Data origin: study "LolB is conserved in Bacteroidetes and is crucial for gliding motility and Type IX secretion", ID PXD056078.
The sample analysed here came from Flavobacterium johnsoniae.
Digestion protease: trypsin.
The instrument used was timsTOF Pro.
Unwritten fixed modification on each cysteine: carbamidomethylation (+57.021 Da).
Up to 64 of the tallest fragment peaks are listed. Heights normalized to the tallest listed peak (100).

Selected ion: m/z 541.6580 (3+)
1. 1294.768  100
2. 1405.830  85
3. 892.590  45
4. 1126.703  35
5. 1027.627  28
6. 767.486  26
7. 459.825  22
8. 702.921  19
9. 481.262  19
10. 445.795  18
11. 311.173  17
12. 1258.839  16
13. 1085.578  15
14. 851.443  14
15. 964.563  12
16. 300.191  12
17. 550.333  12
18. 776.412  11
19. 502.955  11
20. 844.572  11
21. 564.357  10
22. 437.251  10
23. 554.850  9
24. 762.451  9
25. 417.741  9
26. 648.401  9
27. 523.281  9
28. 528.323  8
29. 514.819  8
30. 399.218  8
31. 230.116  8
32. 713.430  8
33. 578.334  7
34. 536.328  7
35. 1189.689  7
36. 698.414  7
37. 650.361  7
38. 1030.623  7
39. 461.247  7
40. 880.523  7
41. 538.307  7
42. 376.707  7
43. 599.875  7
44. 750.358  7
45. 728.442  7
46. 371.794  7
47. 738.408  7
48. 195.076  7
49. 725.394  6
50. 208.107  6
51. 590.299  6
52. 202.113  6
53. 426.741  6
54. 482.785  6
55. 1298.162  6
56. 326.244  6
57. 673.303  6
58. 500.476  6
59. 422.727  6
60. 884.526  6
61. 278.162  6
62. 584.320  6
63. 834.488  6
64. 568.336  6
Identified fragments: y12 = 1294.77, b13 = 1405.83, y10 = 1126.70, y9 = 1027.63, y7 = 767.49, y13-H2O(2+) = 702.92, b3-H2O = 311.17, internal SVI = 300.19, internal LHSV = 437.25, y10-H2O(2+) = 554.85, y14(2+) = 762.45, internal PAVFL = 528.32, internal TQ = 230.12, b6-H2O = 578.33, b7-H2O = 725.39, internal VIL = 326.24
Possible sequences:
- VTQPAVFLHSVILAK, probable, 90%
Molecular formula: C77H127N19O19 | Calculated mass: 1621.9556 Da | Precursor mass error: -2.1 ppm | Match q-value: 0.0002 | Measured neutral mass: 1621.952 Da | Residues whose order the peaks leave open: T2-Q3, P4-A5, F7-L8, H9-L13, A14-K15